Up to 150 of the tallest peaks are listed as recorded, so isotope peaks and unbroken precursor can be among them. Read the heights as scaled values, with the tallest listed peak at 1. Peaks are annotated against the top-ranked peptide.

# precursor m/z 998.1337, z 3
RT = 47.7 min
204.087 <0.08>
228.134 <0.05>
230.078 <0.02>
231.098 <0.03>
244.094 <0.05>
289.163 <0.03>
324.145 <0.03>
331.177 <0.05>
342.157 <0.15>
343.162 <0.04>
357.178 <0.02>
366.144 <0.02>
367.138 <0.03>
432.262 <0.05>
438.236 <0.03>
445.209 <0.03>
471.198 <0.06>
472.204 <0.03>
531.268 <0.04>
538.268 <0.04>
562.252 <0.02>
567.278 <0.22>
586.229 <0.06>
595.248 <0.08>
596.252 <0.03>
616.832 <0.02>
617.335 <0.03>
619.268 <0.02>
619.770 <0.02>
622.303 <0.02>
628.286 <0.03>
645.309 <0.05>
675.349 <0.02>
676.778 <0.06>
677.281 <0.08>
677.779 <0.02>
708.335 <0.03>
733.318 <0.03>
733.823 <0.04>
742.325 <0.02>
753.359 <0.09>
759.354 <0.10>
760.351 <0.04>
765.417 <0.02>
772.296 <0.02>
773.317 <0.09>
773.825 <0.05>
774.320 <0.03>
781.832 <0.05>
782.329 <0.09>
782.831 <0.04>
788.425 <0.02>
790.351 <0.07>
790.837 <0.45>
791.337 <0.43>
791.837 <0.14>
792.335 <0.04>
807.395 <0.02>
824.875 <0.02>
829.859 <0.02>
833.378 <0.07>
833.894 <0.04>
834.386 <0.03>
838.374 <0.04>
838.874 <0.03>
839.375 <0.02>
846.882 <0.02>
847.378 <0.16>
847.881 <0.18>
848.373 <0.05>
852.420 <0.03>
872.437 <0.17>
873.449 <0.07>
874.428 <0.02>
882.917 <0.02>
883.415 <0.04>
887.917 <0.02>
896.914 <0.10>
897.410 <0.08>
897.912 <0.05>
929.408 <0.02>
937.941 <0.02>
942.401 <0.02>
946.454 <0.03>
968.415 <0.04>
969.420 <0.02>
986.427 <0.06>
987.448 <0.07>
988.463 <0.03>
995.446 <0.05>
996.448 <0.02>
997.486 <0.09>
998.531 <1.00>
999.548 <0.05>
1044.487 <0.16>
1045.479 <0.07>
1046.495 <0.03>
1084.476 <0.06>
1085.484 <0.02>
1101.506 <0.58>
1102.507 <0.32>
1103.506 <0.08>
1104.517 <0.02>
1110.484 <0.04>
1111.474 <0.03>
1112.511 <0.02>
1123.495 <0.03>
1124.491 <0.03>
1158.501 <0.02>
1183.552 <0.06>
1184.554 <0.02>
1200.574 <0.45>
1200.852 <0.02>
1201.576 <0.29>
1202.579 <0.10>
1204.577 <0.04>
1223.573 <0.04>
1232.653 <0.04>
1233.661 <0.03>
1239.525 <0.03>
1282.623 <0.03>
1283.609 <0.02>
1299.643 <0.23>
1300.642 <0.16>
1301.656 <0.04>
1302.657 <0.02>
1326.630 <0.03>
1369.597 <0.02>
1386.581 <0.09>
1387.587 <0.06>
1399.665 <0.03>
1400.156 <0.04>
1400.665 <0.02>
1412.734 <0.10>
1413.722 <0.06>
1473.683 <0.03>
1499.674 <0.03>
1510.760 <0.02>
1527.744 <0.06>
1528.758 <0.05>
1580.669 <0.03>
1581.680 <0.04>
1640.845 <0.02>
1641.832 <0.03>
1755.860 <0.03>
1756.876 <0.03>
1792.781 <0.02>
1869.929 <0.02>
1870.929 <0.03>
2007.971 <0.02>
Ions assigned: y2 +NR at 289.163, y4 +NQ at 531.268, y5 +N at 645.309, y6 +N at 759.354, y7 +L at 872.437, y9 +GD at 1044.487, y10 +G at 1101.506, y11 +V at 1200.574, y12 +V at 1299.643, y13 +I at 1412.734, y14 +D at 1527.744, y15 +L at 1640.845, y16 +D at 1755.860, y17 +N at 1869.929, y25(2+) at 1399.665, b3 +GHF at 342.157, b4 +E at 471.198, b5 +N[Deamidated] at 586.229, b7 +GE at 772.296, b9 +TI at 986.427, b10 +H at 1123.495, b10(2+) at 562.252, b11(2+) +N at 619.268, b12(2+) +D at 676.778, b13(2+) +L at 733.318, b14 +D at 1580.669, b14(2+) at 790.837, b15(2+) +I at 847.378, b16(2+) +V at 896.914, b17(2+) +V at 946.454, y5-NH3 at 628.286, y6-NH3 at 742.325, y10-NH3 at 1084.476, y11-NH3 at 1183.552, y12-NH3 at 1282.623, b3-H2O at 324.145, b9-H2O at 968.415, b14-H2O(2+) at 781.832, b14-NH3(2+) at 782.329, b15-H2O(2+) at 838.374, b16-H2O(2+) at 887.917, b17-NH3(2+) at 937.941, int. LN at 228.134, int. ND at 230.078, int. ET at 231.098, int. NDL at 343.162, int. HND at 367.138, b4 M+1 at 472.204, b11(2+) M+1 at 619.770, b12(2+) M+1 at 677.281, b12(2+) M+2 at 677.779, b13(2+) M+1 at 733.823, y6 M+1 at 760.351, b14-NH3(2+) M+1 at 782.831, b14(2+) M+1 at 791.337, b14(2+) M+2 at 791.837, b14(2+) M+3 at 792.335, b15-H2O(2+) M+1 at 838.874, b15-H2O(2+) M+2 at 839.375, b15(2+) M+1 at 847.881, b16(2+) M+1 at 897.410, b16(2+) M+2 at 897.912, b9-H2O M+1 at 969.420, y10-NH3 M+1 at 1085.484, y10 M+1 at 1102.507, y10 M+2 at 1103.506, y10 M+3 at 1104.517, b10 M+1 at 1124.491, y11-NH3 M+1 at 1184.554, y11 M+1 at 1201.576, y11 M+2 at 1202.579, y12 M+1 at 1300.642, y12 M+2 at 1301.656, y12 M+3 at 1302.657, y25(2+) M+1 at 1400.156, y25(2+) M+2 at 1400.665, y14 M+1 at 1528.758, b14 M+1 at 1581.680, y16 M+1 at 1756.876, y17 M+1 at 1870.929
Top hit: GHFEN[Deamidated]GETIHNDLDIVVGGDLNNNQNR - 0.95
PTMs: deamidation on N5
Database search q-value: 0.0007
Organism: Galleria mellonella
Precursor neutral mass: 2991.379 Da
Residues whose order the peaks leave open: G1-H2, G6-E7, T8-I9, G19-D20, N24-Q25, N26-R27

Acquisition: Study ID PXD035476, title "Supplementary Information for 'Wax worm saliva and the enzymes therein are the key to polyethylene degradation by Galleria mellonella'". Species sampled: Galleria mellonella. Saliva diluted in Tris-Cl/NaCl/DTT/glycerol buffer; tryptic peptides separated on Easy-nLC 1000 with PepMap C18 (15 cm), 60 min gradient; Q Exactive HF, data-dependent top-15 HCD, positive mode; Sequest/Proteome Discoverer search. Recorded for this sample: material: saliva; time: larva; medium: beeswax. For digestion, trypsin was used. Measurements were performed with Q Exactive HF as the instrument.